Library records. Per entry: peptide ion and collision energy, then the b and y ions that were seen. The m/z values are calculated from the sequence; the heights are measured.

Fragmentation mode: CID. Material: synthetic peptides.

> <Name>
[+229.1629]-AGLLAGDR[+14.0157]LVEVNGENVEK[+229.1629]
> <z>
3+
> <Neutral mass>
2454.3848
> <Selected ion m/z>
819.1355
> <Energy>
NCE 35
# m/z (Th) | int (%) | ion
301.2073 | 14 | b1
302.6970 | 22 | y3++
358.2288 | 12 | b2
359.7185 | 7 | y4++
376.2757 | 64 | y1
452.7505 | 3 | y6++
471.3128 | 38 | b3
499.3032 | 14 | b8++
505.3183 | 61 | y2
555.8453 | 12 | b9++
559.3062 | 7 | y8++
584.3969 | 35 | b4
604.3867 | 30 | y3
623.8275 | 10 | y9++
655.4340 | 31 | b5
669.9008 | 97 | b11++
673.3617 | 6 | y10++
712.4555 | 9 | b6
718.4297 | 68 | y4
719.4350 | 86 | b12++
729.9037 | 21 | y11++
776.4564 | 17 | b13++
804.9672 | 100 | b14++
814.9621 | 26 | y12++
827.4824 | 54 | b7
847.4723 | 6 | y5
869.4885 | 10 | b15++
872.4756 | 5 | y13++
900.9863 | 3 | y14++
904.4937 | 39 | y6
926.5099 | 7 | b16++
936.5048 | 37 | y15++
976.0441 | 7 | b17++
993.0469 | 39 | y16++
997.5992 | 1 | b8
1018.5367 | 22 | y7
1049.5889 | 18 | y17++
1078.0996 | 52 | y18++
1110.6832 | 3 | b9
1117.6051 | 28 | y8
1209.7517 | 6 | b10
1246.6477 | 11 | y9
1338.7943 | 16 | b11
1345.7161 | 8 | y10
1437.8627 | 1 | b12
1458.8002 | 3 | y11
1628.9169 | 2 | y12

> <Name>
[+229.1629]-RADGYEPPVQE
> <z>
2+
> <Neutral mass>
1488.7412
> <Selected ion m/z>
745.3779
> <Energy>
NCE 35
# m/z (Th) | int (%) | ion
276.1190 | 4 | y2
375.1874 | 2 | y3
386.2713 | 13 | b1
457.3084 | 2 | b2
461.2350 | 5 | b6++
472.2402 | 7 | y4
509.7614 | 11 | b7++
558.2878 | 26 | b8++
569.2930 | 100 | y5
572.3354 | 79 | b3
607.8220 | 18 | b9++
629.3568 | 3 | b4
671.8513 | 74 | b10++
698.3356 | 11 | y6
792.4202 | 12 | b5
861.3989 | 5 | y7
918.4203 | 17 | y8
921.4628 | 63 | b6
1018.5155 | 6 | b7
1115.5682 | 4 | b8
1214.6367 | 10 | b9
1342.6953 | 1 | b10

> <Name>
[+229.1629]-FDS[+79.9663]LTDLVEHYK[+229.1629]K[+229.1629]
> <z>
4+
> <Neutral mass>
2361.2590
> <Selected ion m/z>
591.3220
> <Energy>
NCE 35
# m/z (Th) | int (%) | ion
345.2235 | 19 | y4+++
367.2704 | 17 | y2++
376.2757 | 21 | y1
377.2386 | 12 | b1
388.2377 | 12 | y5+++
421.2605 | 13 | y6+++
448.8021 | 39 | y3++
458.9552 | 58 | y7+++
492.2656 | 16 | b2
497.2975 | 16 | y8+++
517.3316 | 100 | y4++
530.9800 | 12 | y9+++
568.6747 | 20 | y10+++
581.8528 | 74 | y5++
624.3408 | 6 | y11+++
631.3871 | 48 | y6++
659.2639 | 2 | b3
662.6832 | 1 | y12+++
663.0042 | 6 | b12+++
687.9291 | 17 | y7++
733.5336 | 5 | y2
733.8419 | 9 | b10++
745.4426 | 19 | y8++
772.3480 | 4 | b4
795.9664 | 3 | y9++
815.3736 | 2 | b11++
873.3957 | 1 | b5
988.4226 | 22 | b6
1101.5067 | 8 | b7
1200.5751 | 2 | b8
1329.6177 | 1 | b9

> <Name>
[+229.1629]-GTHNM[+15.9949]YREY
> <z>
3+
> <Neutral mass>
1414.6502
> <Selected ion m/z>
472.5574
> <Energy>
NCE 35
# m/z (Th) | int (%) | ion
182.0812 | 7 | y1
263.1528 | 16 | b3++
287.1917 | 2 | b1
311.1237 | 1 | y2
320.1742 | 46 | b4++
388.2393 | 10 | b2
389.1654 | 4 | y5++
393.6919 | 16 | b5++
446.1869 | 100 | y6++
514.7164 | 1 | y7++
525.2983 | 26 | b3
553.2742 | 3 | b7++
617.7955 | 3 | b8++
630.2882 | 26 | y4
639.3412 | 1 | b4
777.3236 | 9 | y5
891.3665 | 5 | y6

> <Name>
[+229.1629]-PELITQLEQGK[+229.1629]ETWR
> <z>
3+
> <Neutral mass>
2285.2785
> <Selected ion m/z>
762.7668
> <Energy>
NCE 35
# m/z (Th) | int (%) | ion
361.1983 | 11 | y2
456.2656 | 54 | b2
462.2459 | 39 | y3
474.7769 | 7 | y5++
503.2876 | 11 | y6++
567.3169 | 75 | y7++
569.3496 | 50 | b3
591.2885 | 11 | y4
631.8382 | 21 | y8++
682.4337 | 64 | b4
688.3802 | 25 | y9++
752.4095 | 7 | y10++
783.4814 | 21 | b5
802.9333 | 39 | y11++
848.5059 | 36 | b11++
859.4753 | 50 | y12++
911.5400 | 39 | b6
913.0272 | 50 | b12++
916.0174 | 100 | y13++
948.5464 | 7 | y5
963.5510 | 54 | b13++
980.5387 | 21 | y14++
1005.5679 | 14 | y6
1024.6240 | 21 | b7
1056.5907 | 82 | b14++
1133.6265 | 11 | y7
1153.6666 | 39 | b8
1262.6691 | 14 | y8
1281.7252 | 4 | b9
1375.7532 | 7 | y9
1604.8594 | 11 | y11

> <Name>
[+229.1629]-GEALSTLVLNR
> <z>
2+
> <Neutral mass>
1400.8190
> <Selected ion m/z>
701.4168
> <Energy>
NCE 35
# m/z (Th) | int (%) | ion
287.1917 | 13 | b1
289.1619 | 5 | y2
358.2267 | 2 | y6++
401.7427 | 2 | y7++
402.2459 | 15 | y3
416.2343 | 59 | b2
458.2847 | 6 | y8++
487.2714 | 50 | b3
493.8033 | 8 | y9++
501.3144 | 23 | y4
558.3246 | 5 | y10++
600.3555 | 64 | b4
614.3984 | 28 | y5
687.3875 | 27 | b5
715.4461 | 16 | y6
788.4351 | 48 | b6
802.4781 | 55 | y7
901.5192 | 71 | b7
915.5622 | 40 | y8
986.5993 | 72 | y9
1000.5876 | 100 | b8
1113.6716 | 41 | b9
1115.6418 | 20 | y10
1227.7146 | 40 | b10

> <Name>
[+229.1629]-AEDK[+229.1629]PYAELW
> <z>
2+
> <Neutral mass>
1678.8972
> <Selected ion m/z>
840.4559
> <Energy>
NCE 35
# m/z (Th) | int (%) | ion
301.2073 | 4 | b1
430.2499 | 9 | b2
500.2974 | 1 | b5++
545.2769 | 42 | b3
568.3211 | 4 | y7++
581.8290 | 9 | b6++
617.3476 | 20 | b7++
681.8689 | 100 | b8++
690.3558 | 2 | y9++
738.4109 | 89 | b9++
778.3770 | 5 | y6
902.5347 | 8 | b4
1135.6349 | 27 | y7
1162.6509 | 1 | b6
1233.6880 | 3 | b7
1250.6619 | 4 | y8
1362.7306 | 2 | b8
1379.7045 | 2 | y9

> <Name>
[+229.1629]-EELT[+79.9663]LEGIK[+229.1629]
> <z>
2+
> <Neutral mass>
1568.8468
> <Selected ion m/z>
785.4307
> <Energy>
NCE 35
# m/z (Th) | int (%) | ion
359.2128 | 32 | b1
376.2757 | 100 | y1
485.2646 | 5 | y6++
488.2554 | 28 | b2
489.3598 | 53 | y2
541.8066 | 3 | y7++
546.3813 | 94 | y3
601.3395 | 36 | b3
606.3279 | 5 | y8++
675.4238 | 73 | y4
788.5079 | 9 | y5
895.4376 | 1 | b5
969.5219 | 8 | y6
1024.4801 | 38 | b6
1081.5016 | 13 | b7
1082.6060 | 20 | y7
1194.5857 | 33 | b8
1211.6486 | 4 | y8

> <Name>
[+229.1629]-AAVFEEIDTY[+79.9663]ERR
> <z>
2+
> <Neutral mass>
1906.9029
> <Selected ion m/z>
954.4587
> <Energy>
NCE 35
# m/z (Th) | int (%) | ion
301.2073 | 6 | b1
331.2201 | 4 | y2
372.2444 | 12 | b2
460.2627 | 3 | y3
471.3128 | 19 | b3
618.3813 | 9 | b4
703.2923 | 6 | y4
719.3060 | 3 | y10++
747.4238 | 25 | b5
804.3400 | 83 | y5
867.4029 | 11 | b12++
876.4664 | 61 | b6
919.3669 | 20 | y6
989.5505 | 16 | b7
1032.4510 | 13 | y7
1104.5775 | 100 | b8
1161.4937 | 13 | y8
1205.6251 | 6 | b9
1290.5361 | 4 | y9
1437.6046 | 10 | y10
1448.6548 | 2 | b10
1536.6730 | 2 | y11
1577.6974 | 8 | b11
1607.7101 | 3 | y12
1733.7985 | 9 | b12

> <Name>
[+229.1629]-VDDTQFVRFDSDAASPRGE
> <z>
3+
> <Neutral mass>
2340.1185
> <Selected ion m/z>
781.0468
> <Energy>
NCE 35
# m/z (Th) | int (%) | ion
329.2386 | 2 | b1
344.1747 | 1 | y7++
401.6881 | 2 | y8++
444.2656 | 7 | b2
445.2041 | 1 | y9++
458.2358 | 3 | y4
545.2678 | 2 | y5
559.2925 | 25 | b3
576.2518 | 2 | y11++
595.8220 | 10 | b8++
616.3049 | 12 | y6
654.3024 | 3 | y12++
660.3402 | 7 | b4
669.3562 | 9 | b9++
687.3420 | 34 | y7
703.8366 | 8 | y13++
726.8697 | 100 | b10++
770.3857 | 7 | b11++
788.3987 | 3 | b5
802.3690 | 2 | y8
827.8992 | 37 | b12++
841.4001 | 1 | y15++
863.4177 | 3 | b13++
889.4010 | 36 | y9
891.9239 | 16 | y16++
898.9363 | 4 | b14++
935.4672 | 4 | b6
942.4523 | 9 | b15++
949.4374 | 10 | y17++
990.9786 | 2 | b16++
1004.4279 | 5 | y10
1034.5356 | 7 | b7
1069.0292 | 1 | b17++
1097.5399 | 4 | b18++
1151.4963 | 2 | y11
1406.6659 | 1 | y13

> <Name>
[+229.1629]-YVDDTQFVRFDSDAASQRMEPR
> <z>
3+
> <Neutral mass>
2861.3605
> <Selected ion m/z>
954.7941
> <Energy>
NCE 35
# m/z (Th) | int (%) | ion
272.1717 | 11 | y2
393.2336 | 6 | b1
401.2143 | 1 | y3
487.7455 | 2 | y8++
492.3019 | 5 | b2
523.2640 | 19 | y9++
532.2548 | 3 | y4
607.3289 | 36 | b3
624.2935 | 16 | y11++
677.3536 | 5 | b9++
681.8069 | 2 | y12++
688.3559 | 2 | y5
722.3558 | 56 | b4
750.8879 | 2 | b10++
755.3412 | 3 | y13++
808.4013 | 70 | b11++
816.4145 | 5 | y6
823.4035 | 3 | b5
833.3917 | 3 | y14++
851.9174 | 6 | b12++
903.4465 | 100 | y7
909.4308 | 74 | b13++
944.9494 | 2 | b14++
974.4836 | 2 | y8
980.4680 | 3 | b15++
1023.9839 | 4 | b16++
1045.5208 | 35 | y9
1071.0133 | 33 | y18++
1088.0132 | 2 | b17++
1098.5305 | 7 | b7
1128.5267 | 28 | y19++
1160.5477 | 1 | y10
1166.0638 | 5 | b18++
1197.5989 | 4 | b8
1231.5840 | 9 | b19++
1235.5745 | 3 | y21++
1247.5797 | 15 | y11
1296.1053 | 97 | b20++
1344.6317 | 12 | b21++
1353.7001 | 20 | b9
1362.6067 | 1 | y12
1509.6750 | 1 | y13
1615.7954 | 9 | b11
1817.8544 | 9 | b13

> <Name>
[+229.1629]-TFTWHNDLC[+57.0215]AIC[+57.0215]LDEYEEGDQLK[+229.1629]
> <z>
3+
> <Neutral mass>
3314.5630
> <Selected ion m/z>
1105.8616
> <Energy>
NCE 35
# m/z (Th) | int (%) | ion
331.2179 | 1 | b1
376.2757 | 28 | y1
451.7397 | 4 | b5++
459.7583 | 2 | y6++
478.2863 | 4 | b2
489.3598 | 13 | y2
508.7612 | 9 | b6++
566.2747 | 41 | b7++
579.3340 | 12 | b3
605.8113 | 2 | y8++
617.4184 | 31 | y3
622.8167 | 35 | b8++
670.3326 | 2 | y9++
702.8320 | 56 | b9++
727.8461 | 2 | y10++
732.4453 | 14 | y4
738.3506 | 100 | b10++
765.4133 | 16 | b4
784.3881 | 3 | y11++
789.4668 | 60 | y5
794.8926 | 63 | b11++
864.4034 | 4 | y12++
874.9080 | 32 | b12++
902.4722 | 23 | b5
918.5094 | 53 | y6
920.9454 | 7 | y13++
931.4500 | 18 | b13++
956.4640 | 3 | y14++
988.9634 | 99 | b14++
1016.5151 | 11 | b6
1036.4794 | 5 | y15++
1047.5520 | 53 | y7
1053.4847 | 75 | b15++
1093.0214 | 1 | y16++
1131.5421 | 19 | b7
1135.0164 | 30 | b16++
1150.5348 | 1 | y17++
1199.5377 | 53 | b17++
1207.5563 | 4 | y18++
1210.6154 | 46 | y8
1244.6261 | 19 | b8
1264.0590 | 62 | b18++
1276.0857 | 5 | y19++
1292.5697 | 15 | b19++
1339.6578 | 29 | y9
1350.0833 | 44 | b20++
1369.1254 | 3 | y20++
1404.6567 | 11 | b9
1414.1125 | 34 | b21++
1419.6493 | 2 | y21++
1454.6848 | 41 | y10
1470.6545 | 49 | b22++
1475.6938 | 11 | b10
1493.1835 | 3 | y22++
1567.7689 | 17 | y11
1588.7780 | 28 | b11
1727.7996 | 33 | y12
1748.8086 | 2 | b12
1840.8837 | 5 | y13
1861.8927 | 2 | b13
1911.9208 | 6 | y14
1976.9197 | 2 | b14

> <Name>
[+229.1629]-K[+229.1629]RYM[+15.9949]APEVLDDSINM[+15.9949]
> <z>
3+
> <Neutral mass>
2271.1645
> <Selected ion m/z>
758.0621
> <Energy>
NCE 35
# m/z (Th) | int (%) | ion
280.0962 | 10 | y2
393.1802 | 2 | y3
480.2122 | 1 | y4
527.3176 | 2 | b4++
562.8362 | 2 | b5++
587.4281 | 2 | b1
595.2392 | 2 | y5
611.3625 | 2 | b6++
675.8839 | 11 | b7++
710.2662 | 3 | y6
725.4180 | 19 | b8++
743.5292 | 2 | b2
781.9601 | 9 | b9++
823.3502 | 1 | y7
839.4736 | 27 | b10++
896.9870 | 33 | b11++
922.4186 | 1 | y8
940.5031 | 37 | b12++
997.0450 | 100 | b13++
1053.6279 | 3 | b4
1054.0665 | 42 | b14++